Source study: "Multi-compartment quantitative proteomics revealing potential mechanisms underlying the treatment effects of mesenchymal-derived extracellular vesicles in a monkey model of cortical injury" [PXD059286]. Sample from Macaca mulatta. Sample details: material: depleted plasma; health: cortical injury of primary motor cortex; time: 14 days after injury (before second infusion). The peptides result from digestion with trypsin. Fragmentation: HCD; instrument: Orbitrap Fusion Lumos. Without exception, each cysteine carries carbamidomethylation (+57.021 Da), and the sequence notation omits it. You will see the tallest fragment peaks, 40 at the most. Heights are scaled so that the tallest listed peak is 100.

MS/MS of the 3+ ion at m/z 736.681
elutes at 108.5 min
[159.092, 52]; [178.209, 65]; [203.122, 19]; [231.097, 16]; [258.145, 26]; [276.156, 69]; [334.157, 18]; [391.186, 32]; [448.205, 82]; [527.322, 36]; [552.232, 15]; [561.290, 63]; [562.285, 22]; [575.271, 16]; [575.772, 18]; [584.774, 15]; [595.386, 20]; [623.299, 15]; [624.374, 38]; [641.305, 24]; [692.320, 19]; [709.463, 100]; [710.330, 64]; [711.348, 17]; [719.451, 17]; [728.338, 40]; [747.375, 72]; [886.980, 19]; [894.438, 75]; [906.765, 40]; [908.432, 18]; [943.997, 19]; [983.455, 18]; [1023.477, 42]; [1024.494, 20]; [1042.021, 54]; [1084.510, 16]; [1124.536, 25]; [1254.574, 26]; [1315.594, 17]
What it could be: {"EGFGHLSPTGTTEFWLGN(deam)EK": 0.99}
Formula: C100H142N24O33 | Cleavages seen: 12 of 19 | Order taken from the database: E1-L6, T9-G10, E19-K20
Fragment ions:
[159.092, 52] (immonium W); [178.209, 65] (?); [203.122, 19] (?); [231.097, 16] (int. TE); [258.145, 26] (y2-H2O); [276.156, 69] (y2); [334.157, 18] (int. FW); [391.186, 32] (y3); [448.205, 82] (y4); [527.322, 36] (?); [552.232, 15] (?); [561.290, 63] (y5); [562.285, 22] (?); [575.271, 16] (?); [575.772, 18] (?); [584.774, 15] (?); [595.386, 20] (?); [623.299, 15] (b6-H2O); [624.374, 38] (?); [641.305, 24] (b6); [692.320, 19] (y12++); [709.463, 100] (?); [710.330, 64] (b7-H2O); [711.348, 17] (?); [719.451, 17] (?); [728.338, 40] (b7); [747.375, 72] (y6); [886.980, 19] (?); [894.438, 75] (y7); [906.765, 40] (?); [908.432, 18] (b9-H2O); [943.997, 19] (?); [983.455, 18] (b10); [1023.477, 42] (y8); [1024.494, 20] (?); [1042.021, 54] (?); [1084.510, 16] (b11); [1124.536, 25] (y9); [1254.574, 26] (?); [1315.594, 17] (?)